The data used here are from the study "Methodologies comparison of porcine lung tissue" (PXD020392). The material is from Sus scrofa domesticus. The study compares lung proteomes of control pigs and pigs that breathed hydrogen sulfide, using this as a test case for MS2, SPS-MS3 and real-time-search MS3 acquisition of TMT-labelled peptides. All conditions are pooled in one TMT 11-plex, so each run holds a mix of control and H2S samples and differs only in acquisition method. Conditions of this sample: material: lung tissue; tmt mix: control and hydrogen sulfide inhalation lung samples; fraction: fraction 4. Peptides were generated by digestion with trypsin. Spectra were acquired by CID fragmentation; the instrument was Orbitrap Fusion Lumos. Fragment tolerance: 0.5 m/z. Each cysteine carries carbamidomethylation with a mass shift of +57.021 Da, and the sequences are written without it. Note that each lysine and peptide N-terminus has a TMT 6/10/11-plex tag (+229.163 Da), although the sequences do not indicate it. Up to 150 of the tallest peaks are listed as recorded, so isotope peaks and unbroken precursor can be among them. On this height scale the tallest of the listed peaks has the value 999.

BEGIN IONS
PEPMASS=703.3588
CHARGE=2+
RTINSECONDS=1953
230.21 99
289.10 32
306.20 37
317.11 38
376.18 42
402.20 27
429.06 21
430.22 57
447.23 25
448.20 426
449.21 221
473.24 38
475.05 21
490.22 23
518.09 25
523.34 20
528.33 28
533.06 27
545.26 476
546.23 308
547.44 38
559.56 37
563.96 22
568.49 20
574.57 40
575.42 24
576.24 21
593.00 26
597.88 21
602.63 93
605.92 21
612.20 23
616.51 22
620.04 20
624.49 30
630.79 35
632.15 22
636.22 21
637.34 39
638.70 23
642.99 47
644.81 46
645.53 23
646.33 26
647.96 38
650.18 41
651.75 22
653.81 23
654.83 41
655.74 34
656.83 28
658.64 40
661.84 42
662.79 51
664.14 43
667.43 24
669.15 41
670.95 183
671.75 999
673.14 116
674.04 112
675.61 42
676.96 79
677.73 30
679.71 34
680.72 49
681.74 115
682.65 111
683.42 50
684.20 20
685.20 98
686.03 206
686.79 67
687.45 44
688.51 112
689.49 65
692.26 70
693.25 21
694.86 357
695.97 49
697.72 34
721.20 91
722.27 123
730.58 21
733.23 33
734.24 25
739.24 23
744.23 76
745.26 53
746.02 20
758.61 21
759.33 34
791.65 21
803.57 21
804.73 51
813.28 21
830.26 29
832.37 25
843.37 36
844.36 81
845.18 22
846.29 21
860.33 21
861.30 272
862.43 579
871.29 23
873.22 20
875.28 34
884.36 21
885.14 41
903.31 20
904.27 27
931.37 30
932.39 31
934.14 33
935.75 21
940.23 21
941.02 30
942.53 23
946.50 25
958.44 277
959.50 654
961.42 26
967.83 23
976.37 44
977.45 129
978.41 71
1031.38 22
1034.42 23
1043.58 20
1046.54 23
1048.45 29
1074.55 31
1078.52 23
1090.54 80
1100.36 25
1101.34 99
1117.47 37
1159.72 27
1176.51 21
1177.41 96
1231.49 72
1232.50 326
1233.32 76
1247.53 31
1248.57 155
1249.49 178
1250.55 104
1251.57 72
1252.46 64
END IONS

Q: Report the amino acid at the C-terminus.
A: Arginine (R)

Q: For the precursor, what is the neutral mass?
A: Taking the proton mass 1.00728 off the m/z and then multiplying by 2 gives 1404.703 Da.

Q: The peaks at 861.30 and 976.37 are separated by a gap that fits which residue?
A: Taking the difference yields 115.07, in agreement with aspartate (D), residue mass 115.03.

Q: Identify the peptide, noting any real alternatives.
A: SLDGAAVDSADR [high]

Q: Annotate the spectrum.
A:
b(1): 317.11
a(2): 402.20
y(4): 448.20
b(3): 545.26
y(9)-NH3: 844.36
y(9)-NH3 isotope: 845.18
y(9): 861.30
b(8): 958.44
y(10): 976.37
b(11): 1231.49

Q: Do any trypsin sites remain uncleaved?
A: Count: 0.